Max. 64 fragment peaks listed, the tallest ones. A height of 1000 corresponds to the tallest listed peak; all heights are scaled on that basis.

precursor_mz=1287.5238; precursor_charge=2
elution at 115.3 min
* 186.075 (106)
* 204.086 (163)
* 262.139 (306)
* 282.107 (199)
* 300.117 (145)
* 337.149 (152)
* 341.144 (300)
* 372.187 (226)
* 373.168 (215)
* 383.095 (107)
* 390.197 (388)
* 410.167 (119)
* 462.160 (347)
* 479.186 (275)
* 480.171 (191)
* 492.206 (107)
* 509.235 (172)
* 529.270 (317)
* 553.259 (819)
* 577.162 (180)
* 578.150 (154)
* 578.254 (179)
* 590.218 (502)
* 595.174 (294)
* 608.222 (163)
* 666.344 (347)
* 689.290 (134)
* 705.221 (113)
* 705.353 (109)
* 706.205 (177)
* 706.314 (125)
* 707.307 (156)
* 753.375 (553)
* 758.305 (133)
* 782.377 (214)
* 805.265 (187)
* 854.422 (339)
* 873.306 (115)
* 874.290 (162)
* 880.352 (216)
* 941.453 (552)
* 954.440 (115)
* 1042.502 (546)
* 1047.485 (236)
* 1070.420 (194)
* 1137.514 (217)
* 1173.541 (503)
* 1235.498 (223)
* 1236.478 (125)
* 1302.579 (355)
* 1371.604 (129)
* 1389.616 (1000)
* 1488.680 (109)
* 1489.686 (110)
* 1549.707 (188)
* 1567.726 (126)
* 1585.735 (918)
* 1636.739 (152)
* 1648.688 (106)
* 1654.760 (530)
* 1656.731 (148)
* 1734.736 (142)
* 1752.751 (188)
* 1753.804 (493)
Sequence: QSS(+79.97)PDQVS(+79.97)PVSEMTSTSLYQDK (0.80) / QS(+79.97)SPDQVS(+79.97)PVSEMTSTSLYQDK (0.20)
Positional isomers that this scan does not fully resolve.
Fragment annotation under the best match:
* 262.139 = y2+
* 390.197 = y3+
* 553.259 = y4+
* 666.344 = y5+
* 753.375 = y6+
* 854.422 = y7+
* 941.453 = y8+
* 1042.502 = y9+
* 1173.541 = y10+
* 1302.579 = y11+
* 1389.616 = y12+
* 1488.680 = y13+
* 1585.735 = y14+
* 383.095 = b3+
* 595.174 = b5+
* 372.187 = y3-H2O+
* 373.168 = y3-NH3+
* 1371.604 = y12-H2O+
* 1567.726 = y14-H2O+
* 1654.760 = y15-H3PO4+
* 1734.736 = y15-H2O+
* 1047.485 = y19-H3PO4++
* 577.162 = b5-H2O+
* 578.150 = b5-NH3+
* 705.221 = b6-H2O+
* 706.205 = b6-NH3+
* 341.144 = int PDQ
* 1489.686 = y13+ isotope

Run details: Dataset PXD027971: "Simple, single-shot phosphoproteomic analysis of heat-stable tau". Organisms in this study: Macaca mulatta and Rattus norvegicus. Conditions of this sample: material: dorsolateral prefrontal cortex; time: 15.5 years of age; age group: young; extract: heat-stable fraction, TiO2 phosphopeptide enrichment. The protein sample was treated with trypsin for digestion. Instrument used: Q Exactive.